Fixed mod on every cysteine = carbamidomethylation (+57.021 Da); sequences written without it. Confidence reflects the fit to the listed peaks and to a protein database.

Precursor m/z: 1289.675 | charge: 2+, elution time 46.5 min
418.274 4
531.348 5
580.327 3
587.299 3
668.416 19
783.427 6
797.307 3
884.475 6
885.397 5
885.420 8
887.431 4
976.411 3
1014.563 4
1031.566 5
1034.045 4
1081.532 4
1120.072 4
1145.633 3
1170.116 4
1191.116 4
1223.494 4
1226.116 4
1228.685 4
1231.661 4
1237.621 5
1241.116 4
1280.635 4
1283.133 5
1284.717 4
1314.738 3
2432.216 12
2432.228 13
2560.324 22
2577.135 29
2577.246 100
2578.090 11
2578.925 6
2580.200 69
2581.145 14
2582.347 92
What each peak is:
| m/z | ion |
|---|---|
| 418.274 | y4 |
| 531.348 | y5 +L |
| 668.416 | y6 +H |
| 783.427 | y7 +D |
| 884.475 | y8 +T |
| 1031.566 | y9 +F |
| 1314.738 | y12 +GIL |
| 885.420 | b7 |
| 2432.228 | b21 |
Assignment: VIQHEYDHIEGILFTDHLSALK - probable
Backbone bonds with an ion: 9 of 21 | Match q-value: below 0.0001 | Source protein: Peptide deformylase (def, A0A3M7LC50) | Position in protein: 143-164 | Protein's organism: Chryseobacterium nematophagum | Precursor neutral mass: 2577.335 Da

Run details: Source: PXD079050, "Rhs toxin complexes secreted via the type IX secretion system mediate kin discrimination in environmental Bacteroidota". The sample under study is from Chryseobacterium nematophagum. Protein digestion was performed with trypsin. Which instrument? timsTOF HT.